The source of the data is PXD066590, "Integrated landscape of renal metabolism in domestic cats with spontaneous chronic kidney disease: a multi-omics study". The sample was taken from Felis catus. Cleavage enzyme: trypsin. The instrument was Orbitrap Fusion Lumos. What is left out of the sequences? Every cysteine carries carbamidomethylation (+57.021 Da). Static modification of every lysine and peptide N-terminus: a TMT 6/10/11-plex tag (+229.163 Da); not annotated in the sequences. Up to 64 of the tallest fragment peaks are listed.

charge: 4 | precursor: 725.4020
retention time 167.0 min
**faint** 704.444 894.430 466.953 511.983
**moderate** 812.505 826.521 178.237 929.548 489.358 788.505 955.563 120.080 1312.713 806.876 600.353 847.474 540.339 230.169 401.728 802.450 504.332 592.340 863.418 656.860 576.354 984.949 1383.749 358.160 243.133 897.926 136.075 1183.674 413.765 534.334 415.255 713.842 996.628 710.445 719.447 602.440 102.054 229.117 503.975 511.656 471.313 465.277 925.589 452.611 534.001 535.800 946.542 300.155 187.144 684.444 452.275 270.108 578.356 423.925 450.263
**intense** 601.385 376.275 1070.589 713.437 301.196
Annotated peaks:
m/z 102.054: imm(E)
m/z 229.117: internal DL
m/z 230.169: intact tag
m/z 243.133: internal EI
m/z 301.196: y3++
m/z 358.160: internal IED
m/z 376.275: y1+
m/z 471.313: b2+
m/z 504.332: y2+
m/z 600.353: b3+
m/z 601.385: y3+
m/z 713.437: b4+
m/z 826.521: b5+
m/z 955.563: b6+
m/z 1070.589: b7+
m/z 1183.674: b8+
m/z 1312.713: b9+
m/z 1383.749: b10+
Peptide call: IQEIIEDLEAQVTIECAIPQK
Estimated confidence: confident
Other candidates: none
Chemical formula: C122[13C]8H218N28[15N]2O41S; Calculated monoisotopic mass: 2897.5826 Da; Explained intensity: 49%; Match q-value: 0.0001; Neutral mass: 2897.579 Da